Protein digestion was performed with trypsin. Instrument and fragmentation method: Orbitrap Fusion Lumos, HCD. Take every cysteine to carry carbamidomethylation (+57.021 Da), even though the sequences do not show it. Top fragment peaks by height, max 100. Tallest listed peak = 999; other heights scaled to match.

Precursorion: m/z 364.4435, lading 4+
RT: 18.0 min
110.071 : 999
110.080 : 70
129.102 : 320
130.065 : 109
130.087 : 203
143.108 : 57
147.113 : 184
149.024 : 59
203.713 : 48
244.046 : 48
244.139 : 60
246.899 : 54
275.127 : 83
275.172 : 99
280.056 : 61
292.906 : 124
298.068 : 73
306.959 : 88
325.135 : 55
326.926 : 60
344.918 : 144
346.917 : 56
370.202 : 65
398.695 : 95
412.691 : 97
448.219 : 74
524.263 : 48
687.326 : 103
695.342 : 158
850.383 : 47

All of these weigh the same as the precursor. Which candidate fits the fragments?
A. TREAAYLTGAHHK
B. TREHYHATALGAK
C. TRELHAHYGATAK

B
b and y ion matches: 1 for A, 6 for B and 1 for C.

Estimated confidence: confident
Explained peaks: 110.071 [immonium H], 129.102 [y1-18], 130.087 [y1-17], 147.113 [y1], 275.172 [y3], 412.691 [b6^2+], 448.219 [b7^2+], 524.263 [b4], 687.326 [b5]